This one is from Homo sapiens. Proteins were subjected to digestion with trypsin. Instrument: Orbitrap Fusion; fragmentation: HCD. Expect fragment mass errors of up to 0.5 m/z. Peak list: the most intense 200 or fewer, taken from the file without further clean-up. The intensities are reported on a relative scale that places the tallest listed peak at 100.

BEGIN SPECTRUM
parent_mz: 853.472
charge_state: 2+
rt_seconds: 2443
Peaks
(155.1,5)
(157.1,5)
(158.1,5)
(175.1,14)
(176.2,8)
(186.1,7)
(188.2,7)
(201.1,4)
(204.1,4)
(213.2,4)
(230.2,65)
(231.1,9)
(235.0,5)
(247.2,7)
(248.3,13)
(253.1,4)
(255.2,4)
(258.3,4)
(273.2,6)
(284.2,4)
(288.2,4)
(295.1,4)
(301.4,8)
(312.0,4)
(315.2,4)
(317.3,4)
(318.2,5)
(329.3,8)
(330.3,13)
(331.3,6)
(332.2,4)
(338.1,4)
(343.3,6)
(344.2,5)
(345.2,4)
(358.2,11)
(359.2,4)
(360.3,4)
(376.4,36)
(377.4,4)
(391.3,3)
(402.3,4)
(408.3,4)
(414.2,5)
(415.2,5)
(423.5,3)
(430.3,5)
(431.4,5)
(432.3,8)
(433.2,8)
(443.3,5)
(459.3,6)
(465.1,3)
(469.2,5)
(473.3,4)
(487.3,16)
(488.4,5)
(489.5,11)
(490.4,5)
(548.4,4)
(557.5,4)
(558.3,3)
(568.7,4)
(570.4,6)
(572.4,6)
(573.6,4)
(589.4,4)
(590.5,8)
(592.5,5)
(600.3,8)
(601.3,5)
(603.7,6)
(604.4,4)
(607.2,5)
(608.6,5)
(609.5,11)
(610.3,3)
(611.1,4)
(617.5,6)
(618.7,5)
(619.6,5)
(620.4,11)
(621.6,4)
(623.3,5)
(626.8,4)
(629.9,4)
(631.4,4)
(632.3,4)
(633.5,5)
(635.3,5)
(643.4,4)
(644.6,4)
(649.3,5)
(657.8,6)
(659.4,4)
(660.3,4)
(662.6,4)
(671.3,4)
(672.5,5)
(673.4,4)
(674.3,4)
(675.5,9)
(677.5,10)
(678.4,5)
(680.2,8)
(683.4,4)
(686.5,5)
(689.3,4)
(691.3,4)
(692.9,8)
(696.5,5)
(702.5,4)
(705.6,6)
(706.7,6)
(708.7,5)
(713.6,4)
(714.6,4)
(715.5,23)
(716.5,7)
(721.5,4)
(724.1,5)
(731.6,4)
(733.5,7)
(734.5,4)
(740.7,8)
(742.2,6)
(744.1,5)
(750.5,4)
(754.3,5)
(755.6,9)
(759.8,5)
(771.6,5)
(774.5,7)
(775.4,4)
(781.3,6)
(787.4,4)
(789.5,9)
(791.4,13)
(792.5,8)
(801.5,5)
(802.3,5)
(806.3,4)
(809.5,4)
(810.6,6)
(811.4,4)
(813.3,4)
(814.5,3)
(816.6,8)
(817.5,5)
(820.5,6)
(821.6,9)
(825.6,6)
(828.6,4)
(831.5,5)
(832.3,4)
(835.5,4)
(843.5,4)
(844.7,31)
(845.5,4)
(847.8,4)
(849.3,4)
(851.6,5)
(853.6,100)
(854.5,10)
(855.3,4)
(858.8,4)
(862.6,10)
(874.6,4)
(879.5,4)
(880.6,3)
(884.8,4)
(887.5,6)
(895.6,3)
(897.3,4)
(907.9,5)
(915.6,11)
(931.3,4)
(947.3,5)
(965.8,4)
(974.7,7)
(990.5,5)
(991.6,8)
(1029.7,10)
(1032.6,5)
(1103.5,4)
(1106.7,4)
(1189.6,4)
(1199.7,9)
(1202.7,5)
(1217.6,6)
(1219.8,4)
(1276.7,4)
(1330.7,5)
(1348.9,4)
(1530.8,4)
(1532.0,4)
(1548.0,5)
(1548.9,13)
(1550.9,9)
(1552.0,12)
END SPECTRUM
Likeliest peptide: (+229.16)-QELDEANSTIK(+229.16)
Match confidence: confident
Alternative assignments: -
Modified residues: a TMT 6/10/11-plex tag on the N-terminus and a TMT 6/10/11-plex tag on K11
Chemical formula: C67[13C]8H126N16[15N]2O26
Calculated mass: 1704.9300 Da
Explained intensity: 22%
Precursor neutral mass: 1704.929 Da
Assignments: 330.3 -> a1; 358.2 -> b1; 376.4 -> y1; 377.4 -> y1 iso1; 459.3 -> a2; 487.3 -> b2; 488.4 -> b2 iso1; 489.5 -> y2; 490.4 -> y2 iso1; 572.4 -> a3; 590.5 -> y3; 677.5 -> y4; 678.4 -> y4 iso1; 715.5 -> b4; 716.5 -> b4 iso1; 791.4 -> y5; 792.5 -> y5 iso1; 844.7 -> precursor-18^2; 862.6 -> y6; 915.6 -> b6; 974.7 -> y7-17; 991.6 -> y7; 1029.7 -> b7; 1106.7 -> y8; 1199.7 -> b9-18; 1217.6 -> b9; 1219.8 -> y9; 1330.7 -> b10